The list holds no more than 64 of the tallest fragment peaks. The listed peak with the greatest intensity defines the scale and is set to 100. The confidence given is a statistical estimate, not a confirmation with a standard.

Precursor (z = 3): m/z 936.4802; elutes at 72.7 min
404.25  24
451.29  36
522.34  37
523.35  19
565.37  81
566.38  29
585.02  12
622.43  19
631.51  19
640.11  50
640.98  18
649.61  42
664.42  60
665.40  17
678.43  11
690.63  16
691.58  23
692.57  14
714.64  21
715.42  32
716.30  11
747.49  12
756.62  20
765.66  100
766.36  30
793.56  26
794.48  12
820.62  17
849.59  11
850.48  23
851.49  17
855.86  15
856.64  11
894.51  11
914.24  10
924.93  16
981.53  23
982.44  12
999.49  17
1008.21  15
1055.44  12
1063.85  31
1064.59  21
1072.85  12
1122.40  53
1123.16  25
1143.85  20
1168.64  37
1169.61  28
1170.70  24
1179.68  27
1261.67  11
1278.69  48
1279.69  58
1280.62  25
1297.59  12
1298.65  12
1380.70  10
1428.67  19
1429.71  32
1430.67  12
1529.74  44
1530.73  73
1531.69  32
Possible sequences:
* [TMTpro]-GLFSSDSGIEMTPAESTEVNK[TMTpro] (high)
Mods: a TMTpro tag on the N-terminus and a TMTpro tag on K21
Elemental formula: C108[13C]14H197N25[15N]4O43S
Theoretical neutral mass: 2806.4192 Da
Precursor mass error: -0.1 ppm
Bond coverage: 13 of 20
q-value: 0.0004
Protein: Reticulon-1 (RTN1, Q16799)
Taxon: Homo sapiens
Order not shown by the fragments: G1-F3, S4-G8, P13-A14
Annotated peaks:
| m/z | ion |
|---|---|
| 451.29 | y1 |
| 565.37 | y2 |
| 566.38 | y2+i |
| 622.43 | b3 |
| 640.11 | y9^2 or b10-H2O^2 |
| 649.61 | b10^2 |
| 664.42 | y3 |
| 665.40 | y3+i |
| 690.63 | y10^2 |
| 765.66 | b12^2 |
| 793.56 | y4 |
| 794.48 | y4+i |
| 820.62 | y12^2 |
| 849.59 | b14^2 |
| 894.51 | y5 |
| 914.24 | b15^2 |
| 981.53 | y6 |
| 982.44 | y6+i |
| 1008.21 | b17^2 |
| 1055.44 | b8 |
| 1072.85 | b18^2 |
| 1122.40 | b19^2 |
| 1168.64 | b9 |
| 1169.61 | b9+i |
| 1261.67 | y9-NH3 |
| 1278.69 | y9 |
| 1279.69 | b10-H2O |
| 1280.62 | b10-H2O+i |
| 1297.59 | b10 |
| 1298.65 | b10+i |
| 1428.67 | b11 |
| 1529.74 | b12 |

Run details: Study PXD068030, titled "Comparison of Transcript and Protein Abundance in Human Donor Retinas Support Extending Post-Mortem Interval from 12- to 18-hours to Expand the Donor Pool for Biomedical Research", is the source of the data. Sample source (organism): Homo sapiens. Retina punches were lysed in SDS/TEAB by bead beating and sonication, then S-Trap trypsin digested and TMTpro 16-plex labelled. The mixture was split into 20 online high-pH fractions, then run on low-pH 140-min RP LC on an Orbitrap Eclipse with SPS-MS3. The sample: material: retina (macular punch inferior to fovea); mixed in multiplex: post-mortem interval 12 h and 18 h, 7 donors; fraction: high pH fraction 26% acetonitrile. Cleaved with trypsin. Data were collected with CID fragmentation on Orbitrap Eclipse. Low-resolution MS/MS; allow 0.5 m/z on fragment masses.